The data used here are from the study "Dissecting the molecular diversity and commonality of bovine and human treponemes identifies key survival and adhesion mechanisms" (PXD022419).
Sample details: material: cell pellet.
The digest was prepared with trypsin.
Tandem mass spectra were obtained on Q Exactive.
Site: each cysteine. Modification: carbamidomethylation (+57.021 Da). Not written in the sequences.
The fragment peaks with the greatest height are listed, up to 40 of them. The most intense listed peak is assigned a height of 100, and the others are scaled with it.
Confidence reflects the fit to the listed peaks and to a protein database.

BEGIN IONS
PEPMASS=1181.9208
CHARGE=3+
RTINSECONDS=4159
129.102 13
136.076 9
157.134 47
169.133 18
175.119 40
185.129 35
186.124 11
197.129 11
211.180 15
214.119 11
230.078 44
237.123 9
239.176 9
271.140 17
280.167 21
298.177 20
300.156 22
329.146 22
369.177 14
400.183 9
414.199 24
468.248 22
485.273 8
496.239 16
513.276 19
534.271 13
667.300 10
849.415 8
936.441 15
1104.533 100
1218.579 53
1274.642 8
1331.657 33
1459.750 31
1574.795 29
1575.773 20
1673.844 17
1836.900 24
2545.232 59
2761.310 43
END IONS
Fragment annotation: 175.119 y1 +R | 534.271 y4 +MID | 849.415 y7 +SVE | 936.441 y8 +S | 1104.533 y10 +PA | 1218.579 y11 +N | 1331.657 y12 +I | 1459.750 y13 +K | 1574.795 y14 +D | 1673.844 y15 +V | 1836.900 y16 +Y | 2545.232 y22 | 2761.310 y24 +SE | 185.129 b2 +AI | 300.156 b3 +D | 414.199 b4 +N | 513.276 b5 +V | 496.239 b5-NH3 | 667.300 b7-NH3 | 157.134 a2 | 485.273 a5 | 169.133 int(PV-CO) | 186.124 int(NV-CO) | 197.129 int(PV) | 214.119 int(NV) | 230.078 int(DN) | 271.140 int(NVG) | 280.167 int(PVT-H2O) | 298.177 int(PVT) | 329.146 int(DNV) | 136.076 Y immonium
Match: AIDNVGNVSEPVTYTFYVDKINPASSVEMIDR
Confidence in the match: secure, 99%
PTMs: none; Chemical formula: C156H243N39O53S; Monoisotopic mass: 3542.7239 Da; Cleavages seen: 17 of 31